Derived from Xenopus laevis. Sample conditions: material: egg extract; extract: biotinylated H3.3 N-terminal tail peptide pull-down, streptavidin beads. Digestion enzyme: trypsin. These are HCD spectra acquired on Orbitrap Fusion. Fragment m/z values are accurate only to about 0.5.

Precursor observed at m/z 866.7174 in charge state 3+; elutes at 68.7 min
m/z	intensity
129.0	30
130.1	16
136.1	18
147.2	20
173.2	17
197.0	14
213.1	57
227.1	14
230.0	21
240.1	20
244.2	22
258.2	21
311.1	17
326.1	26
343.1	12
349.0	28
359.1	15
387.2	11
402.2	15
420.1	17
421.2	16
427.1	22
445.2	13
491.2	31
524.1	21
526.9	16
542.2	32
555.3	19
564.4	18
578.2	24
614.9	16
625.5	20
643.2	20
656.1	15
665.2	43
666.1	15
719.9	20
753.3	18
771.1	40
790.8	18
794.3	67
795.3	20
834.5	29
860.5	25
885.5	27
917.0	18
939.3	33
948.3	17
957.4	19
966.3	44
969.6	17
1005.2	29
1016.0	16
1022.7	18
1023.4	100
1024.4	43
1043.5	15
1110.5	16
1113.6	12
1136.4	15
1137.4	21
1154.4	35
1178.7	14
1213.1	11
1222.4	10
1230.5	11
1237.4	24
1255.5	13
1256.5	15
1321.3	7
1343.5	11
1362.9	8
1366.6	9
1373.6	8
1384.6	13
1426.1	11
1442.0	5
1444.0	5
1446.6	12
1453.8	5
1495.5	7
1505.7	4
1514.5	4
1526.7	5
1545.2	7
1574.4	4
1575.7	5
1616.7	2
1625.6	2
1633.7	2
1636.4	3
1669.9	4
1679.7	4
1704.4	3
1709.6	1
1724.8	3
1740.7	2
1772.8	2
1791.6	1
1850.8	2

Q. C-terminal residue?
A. Lysine, written K.

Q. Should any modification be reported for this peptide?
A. No modification to report.

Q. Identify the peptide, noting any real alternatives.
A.
  TDPDLTQSVEQETMGTAESSAASDK	0.99

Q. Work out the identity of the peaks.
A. 129.0 y1-H2O, 147.2 y1, 349.0 y3, 402.2 y4-H2O, 420.1 y4, 491.2 y5, 524.1 b5-H2O, 542.2 b5, 578.2 y6, 643.2 b6, 665.2 y7, 666.1 y7+i, 753.3 b7-H2O, 771.1 b7, 794.3 y8, 795.3 y8+i, 939.3 b9-H2O, 948.3 y10-H2O, 957.4 b9, 966.3 y10, 969.6 y19-H2O²⁺, 1023.4 y11, 1024.4 y11+i, 1136.4 y12-H2O, 1137.4 y12-NH3, 1154.4 y12, 1237.4 y13-H2O, 1255.5 y13, 1343.5 b12, 1384.6 y14, 1495.5 y15-NH3, 1575.7 b14, 1740.7 y17

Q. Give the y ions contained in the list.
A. y1, y3, y4, y5, y6, y7, y8, y10, y11, y12, y13, y14 and y17.

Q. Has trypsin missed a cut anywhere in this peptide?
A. No missed sites.

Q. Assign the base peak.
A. mz=1023.4; ion=y11; description=the last 11 residues (GTAESSAASDK), charge 1+

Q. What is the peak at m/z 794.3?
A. Assignment for m/z 794.3: y8, i.e. the last 8 residues (ESSAASDK), charge 1+.